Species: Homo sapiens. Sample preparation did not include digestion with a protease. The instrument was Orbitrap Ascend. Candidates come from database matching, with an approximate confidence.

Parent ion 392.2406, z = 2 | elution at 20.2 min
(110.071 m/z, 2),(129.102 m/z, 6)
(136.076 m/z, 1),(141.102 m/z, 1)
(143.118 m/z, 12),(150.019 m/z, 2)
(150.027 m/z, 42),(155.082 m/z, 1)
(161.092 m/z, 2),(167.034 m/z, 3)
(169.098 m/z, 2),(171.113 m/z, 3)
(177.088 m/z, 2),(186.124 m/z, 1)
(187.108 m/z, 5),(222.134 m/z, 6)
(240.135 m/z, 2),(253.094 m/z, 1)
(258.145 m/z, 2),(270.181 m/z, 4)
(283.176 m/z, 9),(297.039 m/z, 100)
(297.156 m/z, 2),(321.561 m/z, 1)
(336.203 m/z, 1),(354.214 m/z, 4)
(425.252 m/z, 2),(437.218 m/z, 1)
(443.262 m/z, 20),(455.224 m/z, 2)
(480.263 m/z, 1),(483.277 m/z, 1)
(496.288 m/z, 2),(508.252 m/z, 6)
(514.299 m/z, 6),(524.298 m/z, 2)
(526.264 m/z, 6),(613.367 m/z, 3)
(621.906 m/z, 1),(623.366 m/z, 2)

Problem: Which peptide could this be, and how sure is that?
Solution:
  AVVAPGKAA, confident, 98%

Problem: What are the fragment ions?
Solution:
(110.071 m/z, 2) unknown,(129.102 m/z, 6) unknown
(136.076 m/z, 1) unknown,(141.102 m/z, 1) unknown
(143.118 m/z, 12) a2,(150.019 m/z, 2) unknown
(150.027 m/z, 42) unknown,(155.082 m/z, 1) unknown
(161.092 m/z, 2) y2,(167.034 m/z, 3) unknown
(169.098 m/z, 2) unknown,(171.113 m/z, 3) b2
(177.088 m/z, 2) unknown,(186.124 m/z, 1) unknown
(187.108 m/z, 5) unknown,(222.134 m/z, 6) y5++
(240.135 m/z, 2) unknown,(253.094 m/z, 1) unknown
(258.145 m/z, 2) unknown,(270.181 m/z, 4) b3
(283.176 m/z, 9) int(PGK),(297.039 m/z, 100) unknown
(297.156 m/z, 2) unknown,(321.561 m/z, 1) unknown
(336.203 m/z, 1) unknown,(354.214 m/z, 4) int(APGK)
(425.252 m/z, 2) unknown,(437.218 m/z, 1) unknown
(443.262 m/z, 20) y5,(455.224 m/z, 2) unknown
(480.263 m/z, 1) unknown,(483.277 m/z, 1) unknown
(496.288 m/z, 2) unknown,(508.252 m/z, 6) unknown
(514.299 m/z, 6) y6,(524.298 m/z, 2) unknown
(526.264 m/z, 6) unknown,(613.367 m/z, 3) y7
(621.906 m/z, 1) unknown,(623.366 m/z, 2) unknown